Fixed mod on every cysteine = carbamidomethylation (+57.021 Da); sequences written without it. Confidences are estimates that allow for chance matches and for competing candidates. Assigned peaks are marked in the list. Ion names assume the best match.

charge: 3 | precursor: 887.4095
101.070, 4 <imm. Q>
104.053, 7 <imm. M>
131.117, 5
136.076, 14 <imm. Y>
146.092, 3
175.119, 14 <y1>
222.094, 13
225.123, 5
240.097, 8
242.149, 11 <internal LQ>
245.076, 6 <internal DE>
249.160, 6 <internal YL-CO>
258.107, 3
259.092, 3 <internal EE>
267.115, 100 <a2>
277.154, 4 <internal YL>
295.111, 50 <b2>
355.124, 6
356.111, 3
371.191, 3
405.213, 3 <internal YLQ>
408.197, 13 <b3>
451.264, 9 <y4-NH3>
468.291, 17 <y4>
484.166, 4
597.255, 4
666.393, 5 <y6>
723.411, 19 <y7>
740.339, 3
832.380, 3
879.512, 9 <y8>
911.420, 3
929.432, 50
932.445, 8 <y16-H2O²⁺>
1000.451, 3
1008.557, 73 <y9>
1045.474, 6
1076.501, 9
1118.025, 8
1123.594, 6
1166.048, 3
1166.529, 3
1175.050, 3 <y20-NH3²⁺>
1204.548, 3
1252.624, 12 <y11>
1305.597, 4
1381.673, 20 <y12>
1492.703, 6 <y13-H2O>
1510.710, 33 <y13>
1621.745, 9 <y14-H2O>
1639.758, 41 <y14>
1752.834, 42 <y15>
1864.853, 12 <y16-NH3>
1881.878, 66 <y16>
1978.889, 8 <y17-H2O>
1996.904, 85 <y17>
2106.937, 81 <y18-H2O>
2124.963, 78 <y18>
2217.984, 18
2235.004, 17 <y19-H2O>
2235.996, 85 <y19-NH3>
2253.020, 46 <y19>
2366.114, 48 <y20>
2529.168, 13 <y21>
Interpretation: MYLQQDELEEEEDERGPTPPVR
Match confidence: 99%
Formula: C112H174N30O43S | Precursor mass error: -0.2 ppm | Bonds covered: 17 of 21 | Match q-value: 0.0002 | Order not shown by the fragments: E12-D13, P17-T18, P19-V21

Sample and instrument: The data also served to build spectral libraries for DIA and PRM assays of SARS-CoV-2 proteins. enzyme=trypsin. Which instrument? Orbitrap Fusion Lumos.